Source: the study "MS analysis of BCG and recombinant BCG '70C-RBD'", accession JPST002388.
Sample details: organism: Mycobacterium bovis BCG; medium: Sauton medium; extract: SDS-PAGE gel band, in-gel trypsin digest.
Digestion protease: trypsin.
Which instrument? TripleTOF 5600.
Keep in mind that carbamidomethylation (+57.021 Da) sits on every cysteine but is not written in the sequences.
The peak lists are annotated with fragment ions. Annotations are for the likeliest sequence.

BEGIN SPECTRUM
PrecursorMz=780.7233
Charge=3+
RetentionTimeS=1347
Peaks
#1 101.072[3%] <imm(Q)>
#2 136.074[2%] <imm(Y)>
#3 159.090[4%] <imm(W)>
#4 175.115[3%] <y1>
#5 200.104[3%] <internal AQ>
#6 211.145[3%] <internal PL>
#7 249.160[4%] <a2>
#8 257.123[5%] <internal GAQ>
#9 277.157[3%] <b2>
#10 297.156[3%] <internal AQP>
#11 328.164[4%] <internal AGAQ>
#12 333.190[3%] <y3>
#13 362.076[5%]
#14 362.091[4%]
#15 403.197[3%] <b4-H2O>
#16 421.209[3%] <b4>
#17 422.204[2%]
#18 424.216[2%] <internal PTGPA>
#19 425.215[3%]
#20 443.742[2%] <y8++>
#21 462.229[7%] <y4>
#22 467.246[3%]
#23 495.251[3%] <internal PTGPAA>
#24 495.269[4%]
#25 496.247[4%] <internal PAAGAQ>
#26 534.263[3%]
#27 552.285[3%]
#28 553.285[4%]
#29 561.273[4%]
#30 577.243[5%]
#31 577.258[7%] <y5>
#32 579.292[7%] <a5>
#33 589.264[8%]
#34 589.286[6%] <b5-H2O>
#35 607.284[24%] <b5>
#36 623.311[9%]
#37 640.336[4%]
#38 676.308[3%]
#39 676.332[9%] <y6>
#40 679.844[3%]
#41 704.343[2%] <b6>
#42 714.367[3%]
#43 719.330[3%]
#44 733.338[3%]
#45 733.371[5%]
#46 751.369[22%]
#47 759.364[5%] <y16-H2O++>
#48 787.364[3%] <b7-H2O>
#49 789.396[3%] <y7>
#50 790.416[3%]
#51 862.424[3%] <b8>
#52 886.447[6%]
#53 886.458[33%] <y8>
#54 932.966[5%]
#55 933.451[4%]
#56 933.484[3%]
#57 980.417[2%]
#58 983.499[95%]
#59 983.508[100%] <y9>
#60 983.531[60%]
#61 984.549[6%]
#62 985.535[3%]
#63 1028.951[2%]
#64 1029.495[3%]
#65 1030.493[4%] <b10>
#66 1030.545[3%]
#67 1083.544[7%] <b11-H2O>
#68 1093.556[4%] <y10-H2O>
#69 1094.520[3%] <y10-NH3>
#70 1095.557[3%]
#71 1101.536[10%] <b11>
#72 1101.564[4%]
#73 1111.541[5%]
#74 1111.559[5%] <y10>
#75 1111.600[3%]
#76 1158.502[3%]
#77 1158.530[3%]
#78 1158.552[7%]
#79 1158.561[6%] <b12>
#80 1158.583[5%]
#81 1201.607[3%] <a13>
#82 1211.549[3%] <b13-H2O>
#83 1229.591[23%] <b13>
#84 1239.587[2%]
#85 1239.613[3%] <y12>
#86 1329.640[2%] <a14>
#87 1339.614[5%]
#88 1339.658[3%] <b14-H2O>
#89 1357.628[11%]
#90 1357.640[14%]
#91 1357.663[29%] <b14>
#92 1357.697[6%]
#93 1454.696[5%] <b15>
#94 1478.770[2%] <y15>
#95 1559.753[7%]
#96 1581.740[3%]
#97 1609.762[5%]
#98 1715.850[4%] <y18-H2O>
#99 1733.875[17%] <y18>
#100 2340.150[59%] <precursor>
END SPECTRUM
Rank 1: YLGSWPTGPAAGAQPPLVDEASR
Probability correct: 99%
Alternatives: none in contention
Formula: C105H158N28O33 | Mass error: -2.8 ppm | Explained intensity: 54% | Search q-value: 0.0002 | Stretches of unproven order: Y1-L2, G3-S4, T7-G8, P9-A10, A21-S22